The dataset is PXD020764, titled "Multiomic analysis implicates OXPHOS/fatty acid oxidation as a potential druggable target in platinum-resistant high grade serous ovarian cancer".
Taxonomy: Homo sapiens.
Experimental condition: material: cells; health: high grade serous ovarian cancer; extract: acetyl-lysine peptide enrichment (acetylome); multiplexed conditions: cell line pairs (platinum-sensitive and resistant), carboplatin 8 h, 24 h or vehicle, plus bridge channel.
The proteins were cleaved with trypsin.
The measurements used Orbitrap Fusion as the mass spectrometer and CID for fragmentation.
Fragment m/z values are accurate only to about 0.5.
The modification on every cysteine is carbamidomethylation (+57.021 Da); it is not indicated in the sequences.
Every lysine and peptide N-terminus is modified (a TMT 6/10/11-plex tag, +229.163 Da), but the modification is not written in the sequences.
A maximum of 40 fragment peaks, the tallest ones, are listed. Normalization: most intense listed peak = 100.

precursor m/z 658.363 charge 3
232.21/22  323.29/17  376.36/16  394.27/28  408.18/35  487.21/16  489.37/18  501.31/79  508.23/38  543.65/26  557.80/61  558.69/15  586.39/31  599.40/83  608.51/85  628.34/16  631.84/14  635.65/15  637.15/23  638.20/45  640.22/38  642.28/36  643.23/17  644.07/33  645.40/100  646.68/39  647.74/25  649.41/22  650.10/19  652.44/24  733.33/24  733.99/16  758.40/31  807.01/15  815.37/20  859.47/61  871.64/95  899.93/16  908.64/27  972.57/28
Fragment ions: y_2 +GR = 232.21 | y_4 +FE = 508.23 | y_5 +H = 645.40 | y_5(2+) = 323.29 | y_6 +L = 758.40 | y_7 +T = 859.47 | y_8 +L = 972.57 | y_8(2+) = 487.21 | b_5 = 815.37 | b_5(2+) = 408.18 | b_6(2+) +W = 501.31 | b_7(2+) +L = 557.80 | b_8(2+) +T = 608.51 | b_10(2+) +LH = 733.33 | b_10(3+) = 489.37 | b_11(2+) +F = 807.01 | b_12(2+) +E = 871.64 | b_13(2+) +G = 899.93 | y_5-NH3 = 628.34 | b_8-H2O(2+) = 599.40 | precursor-H2O(3+) = 652.44
Peptide matches:
1) RGQPFWLTLHFEGR, 99%
Chemical formula: C90[13C]4H138N25[15N]O21 | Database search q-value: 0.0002 | Source protein: Protein-glutamine gamma-glutamyltransferase 2 (TGM2, P21980) | Species: Homo sapiens | Order taken from the database: R1-F5